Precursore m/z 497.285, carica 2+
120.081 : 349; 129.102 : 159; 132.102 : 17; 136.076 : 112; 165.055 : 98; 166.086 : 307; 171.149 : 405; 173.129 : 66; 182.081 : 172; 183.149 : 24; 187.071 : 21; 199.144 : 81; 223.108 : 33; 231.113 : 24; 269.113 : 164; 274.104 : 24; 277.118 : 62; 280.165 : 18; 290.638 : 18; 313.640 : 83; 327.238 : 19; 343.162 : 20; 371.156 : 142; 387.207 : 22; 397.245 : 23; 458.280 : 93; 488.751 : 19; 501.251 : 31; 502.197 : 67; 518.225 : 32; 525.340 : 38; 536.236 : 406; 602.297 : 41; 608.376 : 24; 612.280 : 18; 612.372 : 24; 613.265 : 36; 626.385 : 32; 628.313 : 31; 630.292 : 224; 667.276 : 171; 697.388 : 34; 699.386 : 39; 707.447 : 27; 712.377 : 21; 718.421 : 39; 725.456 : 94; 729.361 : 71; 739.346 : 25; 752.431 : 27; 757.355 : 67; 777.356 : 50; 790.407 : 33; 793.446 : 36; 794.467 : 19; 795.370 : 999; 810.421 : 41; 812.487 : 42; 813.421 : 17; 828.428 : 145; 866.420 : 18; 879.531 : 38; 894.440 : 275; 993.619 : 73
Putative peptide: KLPLSSVSY (0.40) or SLKPISVSY (0.20) or SLKPLSVSY (0.20)
Interpreted peaks (top candidate): 182.081 y1, 269.113 y2, 626.385 b6, 725.456 b7, 812.487 b8, 608.376 b6-H2O, 707.447 b7-H2O, 136.076 imm. Y
Looks chimeric with: VVKMPSGEF, charge 2, m/z 497.26; its peaks: 166.086 y1, 199.144 b2, 327.238 b3, 458.280 b4, 536.236 y5, 667.276 y6, 699.386 b7, 795.370 y7, 828.428 b8, 894.440 y8

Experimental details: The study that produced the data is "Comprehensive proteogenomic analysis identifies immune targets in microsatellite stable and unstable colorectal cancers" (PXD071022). Species: Homo sapiens. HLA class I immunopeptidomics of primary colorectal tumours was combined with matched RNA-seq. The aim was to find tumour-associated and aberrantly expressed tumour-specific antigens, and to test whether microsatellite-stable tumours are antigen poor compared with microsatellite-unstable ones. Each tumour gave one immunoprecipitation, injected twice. The sample: material: primary tumor tissue (colon); clinical group: colorectal adenocarcinoma; extract: HLA class I peptides (W6/32 immunoprecipitation). The peptides were analyzed without enzymatic digestion. Instrument = Orbitrap Ascend.